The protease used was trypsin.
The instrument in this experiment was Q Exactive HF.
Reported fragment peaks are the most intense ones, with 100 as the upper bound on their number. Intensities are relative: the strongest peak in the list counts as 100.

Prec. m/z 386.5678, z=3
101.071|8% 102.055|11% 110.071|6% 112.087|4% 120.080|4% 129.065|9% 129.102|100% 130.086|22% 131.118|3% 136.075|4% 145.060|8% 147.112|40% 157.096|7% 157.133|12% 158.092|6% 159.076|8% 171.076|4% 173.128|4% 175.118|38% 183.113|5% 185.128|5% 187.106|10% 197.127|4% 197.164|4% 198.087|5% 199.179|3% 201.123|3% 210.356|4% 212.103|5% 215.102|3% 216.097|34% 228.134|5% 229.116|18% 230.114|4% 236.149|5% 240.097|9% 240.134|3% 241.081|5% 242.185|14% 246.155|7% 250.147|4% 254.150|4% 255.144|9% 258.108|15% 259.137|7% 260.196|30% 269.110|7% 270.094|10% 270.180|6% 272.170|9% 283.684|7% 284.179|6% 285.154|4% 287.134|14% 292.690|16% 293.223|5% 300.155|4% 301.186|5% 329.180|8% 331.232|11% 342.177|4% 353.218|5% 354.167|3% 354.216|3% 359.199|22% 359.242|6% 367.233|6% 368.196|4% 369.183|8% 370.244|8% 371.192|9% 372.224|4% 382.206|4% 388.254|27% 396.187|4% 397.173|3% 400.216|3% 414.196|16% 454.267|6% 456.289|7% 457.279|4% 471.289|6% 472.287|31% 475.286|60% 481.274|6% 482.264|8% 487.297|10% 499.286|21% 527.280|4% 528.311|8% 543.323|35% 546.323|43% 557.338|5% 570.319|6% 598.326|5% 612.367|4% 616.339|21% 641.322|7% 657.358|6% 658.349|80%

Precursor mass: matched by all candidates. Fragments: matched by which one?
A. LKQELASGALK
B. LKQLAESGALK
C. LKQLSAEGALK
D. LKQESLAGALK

(A)
Matching b and y ions: 11 for A, 7 for B, 6 for C and 8 for D.

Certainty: very strong
Peak annotations: 101.071 [Q immonium], 102.055 [E immonium], 129.102 [y1-H2O], 130.086 [y1-NH3], 147.112 [y1], 198.087 [internal ASG-H2O], 216.097 [internal ASG], 242.185 [b2], 250.147 [b4++], 260.196 [y2], 287.134 [internal ASGA], 329.180 [internal LASG], 331.232 [y3], 353.218 [b3-NH3], 370.244 [b3], 371.192 [internal QEL], 388.254 [y4], 457.279 [y5-H2O], 471.289 [a4], 475.286 [y5], 481.274 [b4-H2O], 482.264 [b4-NH3], 499.286 [b4], 528.311 [y6-H2O], 546.323 [y6], 612.367 [b5]